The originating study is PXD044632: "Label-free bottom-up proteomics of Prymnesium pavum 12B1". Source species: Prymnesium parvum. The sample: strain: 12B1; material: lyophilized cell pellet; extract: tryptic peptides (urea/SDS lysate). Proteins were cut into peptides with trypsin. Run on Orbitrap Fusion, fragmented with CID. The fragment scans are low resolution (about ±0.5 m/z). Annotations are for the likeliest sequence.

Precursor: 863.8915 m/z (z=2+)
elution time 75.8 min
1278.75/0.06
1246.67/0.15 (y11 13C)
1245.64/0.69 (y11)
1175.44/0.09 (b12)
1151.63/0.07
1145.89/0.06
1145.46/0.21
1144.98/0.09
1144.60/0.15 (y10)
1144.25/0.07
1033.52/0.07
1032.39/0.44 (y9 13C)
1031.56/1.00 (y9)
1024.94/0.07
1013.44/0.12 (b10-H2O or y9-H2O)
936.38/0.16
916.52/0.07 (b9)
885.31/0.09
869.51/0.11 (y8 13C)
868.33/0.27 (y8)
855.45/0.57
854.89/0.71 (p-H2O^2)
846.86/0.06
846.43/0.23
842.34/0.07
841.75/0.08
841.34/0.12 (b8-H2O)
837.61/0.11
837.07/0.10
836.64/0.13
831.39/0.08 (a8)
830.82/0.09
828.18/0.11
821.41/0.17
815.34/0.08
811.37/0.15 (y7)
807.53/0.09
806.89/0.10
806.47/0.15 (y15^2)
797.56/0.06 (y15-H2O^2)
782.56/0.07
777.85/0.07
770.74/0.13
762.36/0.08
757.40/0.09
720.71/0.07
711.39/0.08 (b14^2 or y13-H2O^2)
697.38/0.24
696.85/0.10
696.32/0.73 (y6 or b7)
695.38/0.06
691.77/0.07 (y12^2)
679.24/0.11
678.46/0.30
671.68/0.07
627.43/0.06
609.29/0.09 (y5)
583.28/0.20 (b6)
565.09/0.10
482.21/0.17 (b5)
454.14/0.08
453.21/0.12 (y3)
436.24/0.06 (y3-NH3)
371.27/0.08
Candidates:
1) DATGHTIYGDSGVFMR (firm)
Calculated monoisotopic mass: 1725.7781 Da | Backbone bonds with an ion: 10 of 15 | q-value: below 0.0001 | Precursor neutral mass: 1725.768 Da